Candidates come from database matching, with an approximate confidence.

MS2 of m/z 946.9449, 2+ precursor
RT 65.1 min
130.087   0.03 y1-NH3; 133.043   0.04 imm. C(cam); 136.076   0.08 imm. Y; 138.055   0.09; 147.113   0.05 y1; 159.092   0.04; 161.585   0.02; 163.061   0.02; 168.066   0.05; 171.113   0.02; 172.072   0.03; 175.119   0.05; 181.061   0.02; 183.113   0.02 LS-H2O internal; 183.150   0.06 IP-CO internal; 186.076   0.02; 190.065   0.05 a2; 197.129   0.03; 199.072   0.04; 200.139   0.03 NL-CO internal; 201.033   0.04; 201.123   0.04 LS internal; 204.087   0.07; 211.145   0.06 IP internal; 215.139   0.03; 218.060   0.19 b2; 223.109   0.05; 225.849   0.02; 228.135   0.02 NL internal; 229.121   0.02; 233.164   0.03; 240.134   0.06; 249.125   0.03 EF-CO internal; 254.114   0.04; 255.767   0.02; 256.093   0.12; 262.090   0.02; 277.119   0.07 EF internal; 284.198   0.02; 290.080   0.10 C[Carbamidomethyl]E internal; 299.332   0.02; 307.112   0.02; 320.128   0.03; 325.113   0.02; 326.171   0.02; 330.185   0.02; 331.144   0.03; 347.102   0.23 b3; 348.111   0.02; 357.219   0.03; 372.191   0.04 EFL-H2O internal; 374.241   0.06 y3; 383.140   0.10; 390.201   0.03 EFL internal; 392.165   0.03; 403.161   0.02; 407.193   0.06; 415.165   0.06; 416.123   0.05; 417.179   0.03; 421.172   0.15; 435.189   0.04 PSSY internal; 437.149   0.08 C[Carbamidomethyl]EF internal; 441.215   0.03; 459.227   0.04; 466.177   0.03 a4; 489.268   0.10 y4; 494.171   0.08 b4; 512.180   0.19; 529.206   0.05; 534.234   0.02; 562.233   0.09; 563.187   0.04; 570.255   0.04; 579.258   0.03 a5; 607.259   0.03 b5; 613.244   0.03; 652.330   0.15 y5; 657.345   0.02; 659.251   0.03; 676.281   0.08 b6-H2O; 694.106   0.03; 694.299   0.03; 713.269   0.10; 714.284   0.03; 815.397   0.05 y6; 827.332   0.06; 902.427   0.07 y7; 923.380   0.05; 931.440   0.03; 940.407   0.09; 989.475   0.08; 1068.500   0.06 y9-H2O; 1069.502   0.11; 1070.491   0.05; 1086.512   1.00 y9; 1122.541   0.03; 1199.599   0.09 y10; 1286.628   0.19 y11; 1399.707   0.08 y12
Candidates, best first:
1) GC[Carbamidomethyl]EFLSIPSSYYDNLK 99%
Modifications: carbamidomethylation on C2 | Chemical formula: C85H125N19O28S | Calculated mass: 1891.8662 Da | Cleavages seen: 12 of 15 | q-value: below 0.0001 | Precursor neutral mass: 1891.875 Da | Residues whose order the peaks leave open: G1-C2, P8-S9, N14-L15

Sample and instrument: Peptides were produced with trypsin as the protease. How were the ions fragmented? By HCD.